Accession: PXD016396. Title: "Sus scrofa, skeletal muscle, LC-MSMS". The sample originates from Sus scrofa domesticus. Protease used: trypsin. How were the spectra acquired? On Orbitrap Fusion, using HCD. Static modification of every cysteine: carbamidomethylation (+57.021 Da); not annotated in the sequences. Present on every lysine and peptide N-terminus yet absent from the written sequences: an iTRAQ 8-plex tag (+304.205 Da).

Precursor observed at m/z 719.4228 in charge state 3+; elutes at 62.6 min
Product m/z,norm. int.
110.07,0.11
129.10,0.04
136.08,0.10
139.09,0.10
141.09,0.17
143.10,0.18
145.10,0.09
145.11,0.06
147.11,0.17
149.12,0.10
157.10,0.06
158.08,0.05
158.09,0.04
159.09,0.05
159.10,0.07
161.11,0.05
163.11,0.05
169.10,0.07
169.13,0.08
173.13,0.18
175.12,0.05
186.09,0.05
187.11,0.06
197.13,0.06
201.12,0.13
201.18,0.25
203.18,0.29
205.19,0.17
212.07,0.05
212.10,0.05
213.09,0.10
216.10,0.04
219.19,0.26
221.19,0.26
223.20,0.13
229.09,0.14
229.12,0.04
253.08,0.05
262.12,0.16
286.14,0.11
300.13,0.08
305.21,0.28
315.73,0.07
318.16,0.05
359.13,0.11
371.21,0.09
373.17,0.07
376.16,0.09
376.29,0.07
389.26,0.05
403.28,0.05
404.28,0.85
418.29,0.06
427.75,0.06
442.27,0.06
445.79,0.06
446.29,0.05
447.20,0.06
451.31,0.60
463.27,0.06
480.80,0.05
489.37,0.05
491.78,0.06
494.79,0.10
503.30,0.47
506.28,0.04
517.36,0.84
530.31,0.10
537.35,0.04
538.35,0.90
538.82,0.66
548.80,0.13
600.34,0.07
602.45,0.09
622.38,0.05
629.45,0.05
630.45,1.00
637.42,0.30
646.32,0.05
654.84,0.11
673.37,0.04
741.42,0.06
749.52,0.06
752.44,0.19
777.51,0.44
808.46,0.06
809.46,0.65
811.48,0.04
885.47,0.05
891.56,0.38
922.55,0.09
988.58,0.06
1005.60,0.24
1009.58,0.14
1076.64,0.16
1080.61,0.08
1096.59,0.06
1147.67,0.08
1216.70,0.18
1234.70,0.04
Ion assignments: [(158.09, "int. NA-CO"), (169.10, "int. VS-H2O"), (173.13, "int. SL-CO"), (186.09, "int. NA"), (187.11, "int. VS"), (201.12, "int. SL"), (229.09, "int. NN"), (262.12, "int. FN"), (286.14, "int. LGD"), (373.17, "int. SLGD"), (376.16, "int. FNN"), (376.29, "a1"), (404.28, "b1"), (447.20, "int. FNNA"), (451.31, "y1"), (489.37, "a2"), (517.36, "b2"), (538.35, "y2"), (602.45, "a3"), (630.45, "b3"), (637.42, "y3"), (749.52, "a4"), (752.44, "y4"), (777.51, "b4"), (809.46, "y5"), (891.56, "b5"), (922.55, "y6"), (988.58, "b6-NH3"), (1005.60, "b6"), (1009.58, "y7"), (1076.64, "b7"), (1080.61, "y8"), (1147.67, "b8"), (1216.70, "b9-H2O"), (1234.70, "b9")]
Top candidate: VLLFNNAASLGDVSK - 0.99
PTMs: only the fixed ones
Monoisotopic mass: 2155.2462 Da
Cleavages seen: 14 of 14